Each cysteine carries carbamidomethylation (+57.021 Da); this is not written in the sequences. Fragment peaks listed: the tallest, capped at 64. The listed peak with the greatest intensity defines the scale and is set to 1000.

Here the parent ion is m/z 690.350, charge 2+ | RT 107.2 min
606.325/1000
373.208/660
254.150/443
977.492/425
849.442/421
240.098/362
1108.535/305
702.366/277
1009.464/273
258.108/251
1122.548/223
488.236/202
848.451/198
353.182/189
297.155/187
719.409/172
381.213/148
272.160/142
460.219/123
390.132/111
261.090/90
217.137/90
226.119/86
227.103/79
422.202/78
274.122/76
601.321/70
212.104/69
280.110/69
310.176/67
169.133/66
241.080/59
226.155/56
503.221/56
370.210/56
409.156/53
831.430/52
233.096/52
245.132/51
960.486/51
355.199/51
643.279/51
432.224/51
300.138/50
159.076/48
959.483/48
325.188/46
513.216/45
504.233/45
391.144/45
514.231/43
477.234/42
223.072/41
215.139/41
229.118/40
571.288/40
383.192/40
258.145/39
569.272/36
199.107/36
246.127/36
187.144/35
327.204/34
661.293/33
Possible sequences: {"GTIMEEIPQAYK": "very strong"}
Theoretical neutral mass: 1378.6803 Da
Intensity explained: 43%
Cleavages seen: 8 of 11
From protein: tRNA-splicing ligase RtcB (rtcB, O66450)
Species: Aquifex aeolicus
Observed mass: 1378.685 Da
Stretches of unproven order: G1-T2, P8-Q9, Y11-K12
Peak assignments:
606.325/1000 [y5]
373.208/660 [?]
254.150/443 [b3-H2O]
977.492/425 [y8]
849.442/421 [?]
240.098/362 [?]
1108.535/305 [y9]
702.366/277 [?]
1009.464/273 [?]
258.108/251 [?]
1122.548/223 [?]
488.236/202 [?]
848.451/198 [y7]
353.182/189 [?]
297.155/187 [int. PQA]
719.409/172 [y6]
381.213/148 [y3]
272.160/142 [b3]
460.219/123 [int. PQAY]
390.132/111 [int. MEE]
261.090/90 [?]
217.137/90 [?]
226.119/86 [?]
227.103/79 [?]
422.202/78 [?]
274.122/76 [?]
601.321/70 [?]
212.104/69 [?]
280.110/69 [?]
310.176/67 [y2]
169.133/66 [?]
241.080/59 [?]
226.155/56 [?]
503.221/56 [int. IMEE]
370.210/56 [?]
409.156/53 [?]
831.430/52 [y7-NH3]
233.096/52 [?]
245.132/51 [?]
960.486/51 [y8-H2O+i]
355.199/51 [?]
643.279/51 [b6-H2O]
432.224/51 [?]
300.138/50 [?]
159.076/48 [b2]
959.483/48 [y8-H2O]
325.188/46 [?]
513.216/45 [?]
504.233/45 [?]
391.144/45 [?]
514.231/43 [b5-H2O]
477.234/42 [?]
223.072/41 [?]
215.139/41 [?]
229.118/40 [?]
571.288/40 [?]
383.192/40 [?]
258.145/39 [?]
569.272/36 [?]
199.107/36 [?]
246.127/36 [?]
187.144/35 [?]
327.204/34 [?]
661.293/33 [?]
Probable co-eluting peptide: EQLCFTIDPEK/2 at m/z 690.33, with b2 258.11, y3 373.21, y4 488.24, y5 601.32, y6 702.37, y8 1009.46, y9 1122.55

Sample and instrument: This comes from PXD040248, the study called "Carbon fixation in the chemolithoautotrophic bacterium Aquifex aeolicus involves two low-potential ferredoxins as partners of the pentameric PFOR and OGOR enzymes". Source organism: Aquifex aeolicus. The sample: strain: VF5; material: cells; medium: SME mineral medium with thiosulfate under H2/CO2; time: late exponential phase; extract: total protein extract (5% SDS), S-Trap digestion. Enzymatic digestion was performed using trypsin. The spectra come from Q Exactive, and fragmentation was by HCD.